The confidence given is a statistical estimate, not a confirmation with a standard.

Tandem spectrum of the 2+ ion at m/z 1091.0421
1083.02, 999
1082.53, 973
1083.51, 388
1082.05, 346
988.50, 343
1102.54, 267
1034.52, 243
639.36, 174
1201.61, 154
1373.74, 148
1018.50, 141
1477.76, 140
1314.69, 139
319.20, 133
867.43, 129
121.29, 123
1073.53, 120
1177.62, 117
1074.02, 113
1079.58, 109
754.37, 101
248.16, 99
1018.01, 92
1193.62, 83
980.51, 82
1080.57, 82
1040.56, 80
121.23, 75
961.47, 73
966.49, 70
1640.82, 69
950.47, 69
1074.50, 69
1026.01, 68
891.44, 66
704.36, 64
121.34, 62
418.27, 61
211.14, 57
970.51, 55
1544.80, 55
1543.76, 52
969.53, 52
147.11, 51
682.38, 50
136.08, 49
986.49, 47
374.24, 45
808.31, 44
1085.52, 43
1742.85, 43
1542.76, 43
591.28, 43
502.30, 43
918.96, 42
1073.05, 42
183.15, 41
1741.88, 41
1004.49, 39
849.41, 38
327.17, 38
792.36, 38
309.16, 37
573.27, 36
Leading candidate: QTDEYGNPVHATSVTYVATK
Reliability: high
Next best: none found
Molecular formula: C95H145N25O34
Calculated mass: 2180.0386 Da
Mass error: +14.2 ppm
Share of listed intensity explained: 13%
Bond coverage: 11 of 19
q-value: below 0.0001
Measured neutral mass: 2180.070 Da
What each peak is: 136.08 [imm(Y)], 147.11 [y1], 248.16 [y2], 319.20 [y3], 418.27 [y4], 682.38 [y6], 808.31 [b7], 918.96 [y17²⁺], 969.53 [y9], 1040.56 [y10], 1177.62 [y11], 1373.74 [y13], 1544.80 [y15]
Probable second peptide in the scan: IPAGTTYYLVNPHDHQNLK (2+), giving 211.14 [b2], 374.24 [y3], 502.30 [y4], 639.36 [y5], 704.36 [b7], 867.43 [b8], 891.44 [y7], 980.51 [b9], 988.50 [y8], 1079.58 [b10], 1102.54 [y9], 1193.62 [b11], 1201.61 [y10], 1314.69 [y11], 1477.76 [y12], 1542.76 [b14], 1640.82 [y13]

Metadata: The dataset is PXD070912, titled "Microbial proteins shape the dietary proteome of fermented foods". Experimental condition: material: tempeh; extract: SDS lysate, S-Trap tryptic peptides. Protease for the digest: trypsin. The peptide ions were fragmented by HCD; the mass spectrometer was Orbitrap Exploris 480.